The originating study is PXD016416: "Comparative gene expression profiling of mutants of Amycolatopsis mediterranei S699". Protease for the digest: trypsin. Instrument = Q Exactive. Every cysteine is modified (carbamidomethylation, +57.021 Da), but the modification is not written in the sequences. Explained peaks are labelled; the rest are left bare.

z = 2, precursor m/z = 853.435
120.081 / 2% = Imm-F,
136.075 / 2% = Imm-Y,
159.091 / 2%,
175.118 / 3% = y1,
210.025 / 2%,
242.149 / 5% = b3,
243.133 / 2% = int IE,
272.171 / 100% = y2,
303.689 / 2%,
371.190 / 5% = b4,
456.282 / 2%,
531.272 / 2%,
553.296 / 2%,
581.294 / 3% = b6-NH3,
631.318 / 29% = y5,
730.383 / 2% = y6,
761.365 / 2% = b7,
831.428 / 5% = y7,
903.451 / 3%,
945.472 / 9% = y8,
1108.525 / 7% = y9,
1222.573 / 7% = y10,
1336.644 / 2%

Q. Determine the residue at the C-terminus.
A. Arginine, written R.

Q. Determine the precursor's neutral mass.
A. The neutral mass is 1704.855 Da, from (m/z − 1.00728) × 2.

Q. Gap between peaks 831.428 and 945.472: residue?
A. The gap amounts to 114.044; the matching residue is asparagine (N) at residue mass 114.043.

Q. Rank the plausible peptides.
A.
1) AGIELNYNTVPFDPR [very high]

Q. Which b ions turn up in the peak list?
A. b3, b4 and b7.